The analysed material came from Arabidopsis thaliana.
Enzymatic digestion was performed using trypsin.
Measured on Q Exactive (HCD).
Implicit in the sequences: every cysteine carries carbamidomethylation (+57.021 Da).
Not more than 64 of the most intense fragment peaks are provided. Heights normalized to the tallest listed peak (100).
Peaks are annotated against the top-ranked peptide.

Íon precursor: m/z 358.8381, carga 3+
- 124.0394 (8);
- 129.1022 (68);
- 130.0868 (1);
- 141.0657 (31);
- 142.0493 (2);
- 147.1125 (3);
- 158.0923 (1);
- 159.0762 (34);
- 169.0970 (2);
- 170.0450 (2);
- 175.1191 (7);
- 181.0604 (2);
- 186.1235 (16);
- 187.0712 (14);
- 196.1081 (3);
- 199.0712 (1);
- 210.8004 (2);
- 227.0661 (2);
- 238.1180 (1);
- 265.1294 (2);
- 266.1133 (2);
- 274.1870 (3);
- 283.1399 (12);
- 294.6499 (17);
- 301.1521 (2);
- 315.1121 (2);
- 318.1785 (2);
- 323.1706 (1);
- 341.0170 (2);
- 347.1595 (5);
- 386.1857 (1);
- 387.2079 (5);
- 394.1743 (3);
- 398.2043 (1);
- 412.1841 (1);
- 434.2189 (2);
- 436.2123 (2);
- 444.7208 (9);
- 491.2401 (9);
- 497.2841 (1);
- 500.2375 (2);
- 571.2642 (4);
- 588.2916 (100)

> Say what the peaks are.
y1 +R 175.1191, y2 +V 274.1870, y3 +C 434.2189, y4 +G 491.2401, y5 +P 588.2916, y5++ 294.6499, y7++ +GK 387.2079, y8++ +D 444.7208, b2 +GE 187.0712, y1-NH3 158.0923, y5-NH3 571.2642, y8-NH3++ 436.2123, y9-H2O++ 500.2375, a2 159.0762, internal GK 186.1235, internal DGK 301.1521, internal PGC 315.1121, internal DGKP 398.2043

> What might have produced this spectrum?
GEDGKPGCVR
Posterior probability: 99%

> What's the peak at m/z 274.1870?
You are looking at y2 at m/z 274.1870, which corresponds to the last 2 residues (VR), charge 1+.

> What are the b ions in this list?
b2.

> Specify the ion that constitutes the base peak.
Peak at m/z 588.2916, assigned y5: the last 5 residues (PGCVR), charge 1+.